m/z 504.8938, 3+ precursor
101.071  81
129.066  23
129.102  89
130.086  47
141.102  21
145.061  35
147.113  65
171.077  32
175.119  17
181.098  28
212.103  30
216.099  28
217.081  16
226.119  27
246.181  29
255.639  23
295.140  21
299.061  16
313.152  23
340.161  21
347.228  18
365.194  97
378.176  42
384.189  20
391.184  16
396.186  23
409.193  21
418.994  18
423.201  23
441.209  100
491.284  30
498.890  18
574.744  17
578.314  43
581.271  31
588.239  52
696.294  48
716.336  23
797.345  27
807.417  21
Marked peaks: y2+ at 365.194, b5+ at 588.239, y5+ at 696.294, y4+ at 581.271, y6+ at 797.345, b6+ at 716.336, b7++ at 409.193, precursor-H2O+++ at 498.890, b10++ at 574.744, y1+ at 175.119
Assignment: NRDSDKTDTDW[+3.9949]R [90%]
Modifications: oxidation to kynurenine on W11; Elemental formula: C59H93N21O26; Monoisotopic mass: 1511.6601 Da; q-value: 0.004; Source protein: Eukaryotic translation initiation factor 4B (EIF4B, P23588); Organism: Homo sapiens; Observed mass: 1511.660 Da; Stretches of unproven order: N1-D5, T9-D10

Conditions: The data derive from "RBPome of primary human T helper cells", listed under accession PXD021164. The sample comes from Homo sapiens. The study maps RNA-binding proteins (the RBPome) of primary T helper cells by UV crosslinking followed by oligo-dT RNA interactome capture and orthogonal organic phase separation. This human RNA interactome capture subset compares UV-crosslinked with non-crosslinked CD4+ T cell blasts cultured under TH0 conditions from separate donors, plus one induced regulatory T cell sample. Conditions of this sample: material: CD4+ T helper cells (TH0 culture); treatment: UV crosslinking; extract: oligo-dT RNA interactome capture eluate, RNase treated. Proteolysis was carried out with trypsin. Mass spectrometer Q Exactive HF, fragmentation HCD.